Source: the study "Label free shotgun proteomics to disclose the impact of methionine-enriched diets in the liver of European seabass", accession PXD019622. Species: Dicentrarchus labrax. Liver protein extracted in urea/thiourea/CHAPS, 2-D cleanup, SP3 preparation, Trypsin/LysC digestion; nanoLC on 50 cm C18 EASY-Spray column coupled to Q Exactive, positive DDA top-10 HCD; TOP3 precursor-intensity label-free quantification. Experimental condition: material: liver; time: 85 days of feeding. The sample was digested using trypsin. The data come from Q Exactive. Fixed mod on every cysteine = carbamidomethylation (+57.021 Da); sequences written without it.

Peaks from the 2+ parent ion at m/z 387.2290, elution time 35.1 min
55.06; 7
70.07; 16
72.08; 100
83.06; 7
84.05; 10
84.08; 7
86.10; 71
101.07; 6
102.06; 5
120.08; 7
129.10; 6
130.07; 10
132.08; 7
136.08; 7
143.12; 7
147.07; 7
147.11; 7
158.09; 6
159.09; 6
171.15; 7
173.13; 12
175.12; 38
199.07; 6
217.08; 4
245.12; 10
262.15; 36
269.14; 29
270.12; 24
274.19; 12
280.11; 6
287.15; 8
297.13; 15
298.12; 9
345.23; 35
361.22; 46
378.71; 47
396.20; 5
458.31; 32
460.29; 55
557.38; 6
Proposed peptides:
- ESVLAVR, almost certain
Modifications: none
What each peak is: 72.08: imm(V), 84.05: imm(E-H2O), 86.10: imm(L/I), 102.06: a(1)+, 158.09: y(1)-NH3+, 175.12: y(1)+, 199.07: b(2)-H2O+, 217.08: b(2)+, 274.19: y(2)+, 345.23: y(3)+, 458.31: y(4)+, 557.38: y(5)+